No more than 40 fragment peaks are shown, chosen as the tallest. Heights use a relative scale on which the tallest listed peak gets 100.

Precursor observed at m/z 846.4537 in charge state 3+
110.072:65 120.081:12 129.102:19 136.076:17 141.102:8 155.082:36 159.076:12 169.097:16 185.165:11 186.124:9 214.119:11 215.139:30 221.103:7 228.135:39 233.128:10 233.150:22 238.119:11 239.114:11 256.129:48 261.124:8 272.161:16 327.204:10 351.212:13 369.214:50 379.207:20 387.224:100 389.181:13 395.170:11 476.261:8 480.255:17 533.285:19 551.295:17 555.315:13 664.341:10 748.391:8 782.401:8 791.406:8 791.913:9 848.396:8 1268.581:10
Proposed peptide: GAIHTAPLAGHINSATSVNVAPAPGTL, tentative, 60%; or something unlisted, tentative, 40%
Fragment annotation: [(233.150, "y2"), (387.224, "y4"), (555.315, "y6"), (379.207, "b4"), (480.255, "b5"), (551.295, "b6"), (215.139, "y2-H2O"), (272.161, "y3-H2O"), (369.214, "y4-H2O"), (533.285, "b6-H2O"), (748.391, "b16-NH3++"), (791.406, "b17-H2O++"), (791.913, "b17-NH3++"), (351.212, "a4"), (141.102, "internal AP-CO"), (155.082, "internal PG"), (159.076, "internal SA"), (169.097, "internal AP"), (186.124, "internal VN-CO"), (214.119, "internal VN"), (221.103, "internal HT-H2O"), (228.135, "internal IN"), (238.119, "internal PGT-H2O"), (239.114, "internal HT"), (256.129, "internal PGT"), (476.261, "internal PLAGH"), (110.072, "imm. H")]

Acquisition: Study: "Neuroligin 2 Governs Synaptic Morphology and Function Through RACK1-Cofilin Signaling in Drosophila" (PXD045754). This one is from Drosophila melanogaster. Sample conditions: extract: affinity pull-down. Enzyme used for proteolysis: trypsin. Peptides were fragmented with HCD and the spectra were recorded on Q Exactive.